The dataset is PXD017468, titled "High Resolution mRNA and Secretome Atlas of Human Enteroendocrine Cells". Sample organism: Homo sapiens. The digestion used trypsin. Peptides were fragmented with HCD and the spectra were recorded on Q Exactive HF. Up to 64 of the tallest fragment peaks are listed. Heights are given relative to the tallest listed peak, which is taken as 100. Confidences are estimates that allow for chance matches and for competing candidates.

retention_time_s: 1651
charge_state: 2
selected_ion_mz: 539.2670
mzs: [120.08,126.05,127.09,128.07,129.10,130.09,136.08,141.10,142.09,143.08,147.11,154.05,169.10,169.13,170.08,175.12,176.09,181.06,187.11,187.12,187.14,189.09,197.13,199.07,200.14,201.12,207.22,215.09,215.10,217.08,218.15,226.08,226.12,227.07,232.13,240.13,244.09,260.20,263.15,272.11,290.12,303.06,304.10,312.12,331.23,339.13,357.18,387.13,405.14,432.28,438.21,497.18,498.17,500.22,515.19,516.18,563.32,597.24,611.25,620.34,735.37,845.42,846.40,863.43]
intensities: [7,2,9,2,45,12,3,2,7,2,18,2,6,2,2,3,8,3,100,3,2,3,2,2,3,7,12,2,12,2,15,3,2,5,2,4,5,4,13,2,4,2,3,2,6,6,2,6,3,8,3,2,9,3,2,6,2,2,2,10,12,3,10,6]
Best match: DVQDGMTIAK
How sure: 99%
Modified residues: none
Molecular formula: C44H76N12O17S
Calculated monoisotopic mass: 1076.5172 Da
Precursor mass error: +2.1 ppm
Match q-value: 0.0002
Protein: Aldehyde dehydrogenase, mitochondrial (ALDH2, P05091)
Protein positions: 405-414
Protein's organism: Homo sapiens
Order not shown by the fragments: D1-V2
Fragment assignments: 147.11: y1 | 218.15: y2 | 331.23: y3 | 432.28: y4 | 563.32: y5 | 620.34: y6 | 735.37: y7 | 863.43: y8 | 215.10: b2 | 129.10: y1-H2O | 130.09: y1-NH3 | 200.14: y2-H2O | 201.12: y2-NH3 | 845.42: y8-H2O | 846.40: y8-NH3 | 187.11: a2 | 244.09: int(QD) | 272.11: int(GMT-H2O) | 290.12: int(GMT) | 304.10: int(DGM) | 405.14: int(DGMT)